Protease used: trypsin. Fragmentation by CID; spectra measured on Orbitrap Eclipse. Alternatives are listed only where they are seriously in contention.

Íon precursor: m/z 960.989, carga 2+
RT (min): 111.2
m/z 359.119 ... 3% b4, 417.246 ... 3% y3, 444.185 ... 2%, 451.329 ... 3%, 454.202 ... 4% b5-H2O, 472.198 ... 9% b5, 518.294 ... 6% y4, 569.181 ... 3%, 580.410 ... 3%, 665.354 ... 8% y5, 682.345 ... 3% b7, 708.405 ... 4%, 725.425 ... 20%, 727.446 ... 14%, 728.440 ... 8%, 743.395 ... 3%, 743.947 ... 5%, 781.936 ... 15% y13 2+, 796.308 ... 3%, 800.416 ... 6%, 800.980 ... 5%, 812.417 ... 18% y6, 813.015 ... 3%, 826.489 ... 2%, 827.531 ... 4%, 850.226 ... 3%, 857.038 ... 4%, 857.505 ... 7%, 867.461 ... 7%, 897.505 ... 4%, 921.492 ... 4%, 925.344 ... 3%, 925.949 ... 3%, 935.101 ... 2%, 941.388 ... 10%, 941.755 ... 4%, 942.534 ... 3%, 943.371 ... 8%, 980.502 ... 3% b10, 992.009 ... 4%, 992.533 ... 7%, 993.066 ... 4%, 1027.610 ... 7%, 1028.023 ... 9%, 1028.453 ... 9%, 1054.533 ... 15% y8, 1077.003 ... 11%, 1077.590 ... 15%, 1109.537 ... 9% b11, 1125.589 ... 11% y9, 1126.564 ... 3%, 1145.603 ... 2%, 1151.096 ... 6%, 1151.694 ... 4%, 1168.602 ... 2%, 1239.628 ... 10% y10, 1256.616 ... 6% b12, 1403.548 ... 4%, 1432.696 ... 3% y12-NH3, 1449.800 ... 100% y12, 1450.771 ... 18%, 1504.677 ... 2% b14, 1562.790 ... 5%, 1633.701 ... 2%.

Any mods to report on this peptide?
Nope.

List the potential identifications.
DGGELPLNALEFFTELR, 0.99

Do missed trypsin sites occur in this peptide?
None were missed.

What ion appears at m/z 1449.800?
The annotation at m/z 1449.800 is y12, which stands for the last 12 residues (PLNALEFFTELR), charge 1+.

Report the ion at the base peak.
The peak at m/z 1449.800 is y12: the last 12 residues (PLNALEFFTELR), charge 1+.